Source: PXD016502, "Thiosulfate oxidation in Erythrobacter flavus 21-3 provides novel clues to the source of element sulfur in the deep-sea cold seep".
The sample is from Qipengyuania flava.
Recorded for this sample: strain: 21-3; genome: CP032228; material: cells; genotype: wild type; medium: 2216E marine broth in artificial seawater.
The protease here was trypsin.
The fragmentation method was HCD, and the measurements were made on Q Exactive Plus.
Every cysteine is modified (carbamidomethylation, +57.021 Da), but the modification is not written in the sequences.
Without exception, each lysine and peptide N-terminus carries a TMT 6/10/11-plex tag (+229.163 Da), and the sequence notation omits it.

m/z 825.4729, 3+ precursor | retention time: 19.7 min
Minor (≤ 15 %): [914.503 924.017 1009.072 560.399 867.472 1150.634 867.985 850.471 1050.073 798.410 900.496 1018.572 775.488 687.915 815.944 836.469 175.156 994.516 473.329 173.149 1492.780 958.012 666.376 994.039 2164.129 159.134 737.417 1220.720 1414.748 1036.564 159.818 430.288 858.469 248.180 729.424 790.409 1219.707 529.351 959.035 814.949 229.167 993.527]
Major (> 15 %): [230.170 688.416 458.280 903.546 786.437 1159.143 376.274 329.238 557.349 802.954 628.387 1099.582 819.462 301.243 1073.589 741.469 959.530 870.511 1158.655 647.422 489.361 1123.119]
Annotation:
mz,ion
376.274,y1 +K
489.361,y2 +L
560.399,y3 +A
647.422,y4 +S
775.488,y5 +Q
903.546,y7 +GA
1018.572,y8 +D
688.416,y9 2+ +K
802.954,y12 2+ +GGD
867.472,y13 2+ +E
924.017,y14 2+ +I
959.530,y15 2+ +A
1009.072,y16 2+ +V
1073.589,y17 2+ +E
329.238,b1 +V
458.280,b2 +E
557.349,b3 +V
628.387,b4 +A
741.469,b5 +I
870.511,b6 +E
1099.582,b9 +GGD
786.437,b11 2+ +KD
814.949,b12 2+ +G
850.471,b13 2+ +A
914.503,b14 2+ +Q
958.012,b15 2+ +S
993.527,b16 2+ +A
1050.073,b17 2+ +L
737.417,y10-NH3 2+
858.469,y13-H2O 2+
301.243,a1
430.288,a2
529.351,a3
819.462,parent-H2O 3+
230.170,tag ion
Assignment: VEVAIEGGDKDGAQSALK
Assignment confidence: 0.99
Mods: only the fixed ones
Molecular formula: C99[13C]12H187N24[15N]3O35
Monoisotopic mass: 2473.3997 Da
Precursor error: -1.1 ppm
Order not shown by the fragments: G7-D9